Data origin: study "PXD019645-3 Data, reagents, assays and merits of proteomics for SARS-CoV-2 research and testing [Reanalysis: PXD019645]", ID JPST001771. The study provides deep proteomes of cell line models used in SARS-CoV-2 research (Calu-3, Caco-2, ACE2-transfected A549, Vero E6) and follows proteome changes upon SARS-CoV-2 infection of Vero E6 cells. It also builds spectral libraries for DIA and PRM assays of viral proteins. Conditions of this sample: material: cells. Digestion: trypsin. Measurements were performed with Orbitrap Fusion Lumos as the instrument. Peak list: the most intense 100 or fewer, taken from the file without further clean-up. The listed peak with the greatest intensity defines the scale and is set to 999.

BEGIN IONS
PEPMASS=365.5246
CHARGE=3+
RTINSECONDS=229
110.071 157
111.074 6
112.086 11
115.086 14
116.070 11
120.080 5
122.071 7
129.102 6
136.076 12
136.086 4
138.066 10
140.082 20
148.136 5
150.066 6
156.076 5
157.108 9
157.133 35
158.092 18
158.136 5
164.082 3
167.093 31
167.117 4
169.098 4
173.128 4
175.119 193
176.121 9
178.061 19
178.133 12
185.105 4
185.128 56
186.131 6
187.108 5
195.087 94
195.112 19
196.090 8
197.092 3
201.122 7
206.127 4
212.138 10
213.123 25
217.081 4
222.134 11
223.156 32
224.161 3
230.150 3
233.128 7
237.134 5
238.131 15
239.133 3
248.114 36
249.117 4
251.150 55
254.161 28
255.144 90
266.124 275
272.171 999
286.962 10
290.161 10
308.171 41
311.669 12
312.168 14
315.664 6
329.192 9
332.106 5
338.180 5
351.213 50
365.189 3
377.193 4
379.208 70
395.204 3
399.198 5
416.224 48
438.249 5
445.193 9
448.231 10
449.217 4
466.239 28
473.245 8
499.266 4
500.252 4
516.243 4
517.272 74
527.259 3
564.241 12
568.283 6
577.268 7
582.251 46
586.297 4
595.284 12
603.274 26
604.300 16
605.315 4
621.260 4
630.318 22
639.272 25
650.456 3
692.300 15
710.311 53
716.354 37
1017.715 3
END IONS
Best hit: LAGHLSEDPR, probability 0.99
Elemental formula: C46H75N15O16 | Theoretical neutral mass: 1093.5516 Da | Observed mass: 1093.552 Da | Stretches of unproven order: L1-A2, G3-H4, E7-D8
Fragment ions: imm. H = 110.07; imm. H isotope = 111.07; imm. R-NH3 = 112.09; y1-H2O = 157.11; a2 = 157.13; y1-NH3 = 158.09; a2 isotope = 158.14; internal GH-CO = 167.09; b2-H2O = 167.12; internal LS-CO = 173.13; y1 = 175.12; y1 isotope = 176.12; b2 = 185.13; b2 isotope = 186.13; internal GH = 195.09; internal GH isotope = 196.09; internal LS = 201.12; internal SE = 217.08; internal HL-CO = 223.16; internal HL-CO isotope = 224.16; internal HL = 251.15; y2-H2O = 254.16; y2-NH3 = 255.14; internal AGH = 266.12; y2 = 272.17; internal GHL = 308.17; internal SED = 332.11; internal HLS = 338.18; a4 = 351.21; b4 = 379.21; internal GHLS = 395.20; internal LSED = 445.19; y4 = 516.24; y5 = 603.27; y6 = 716.35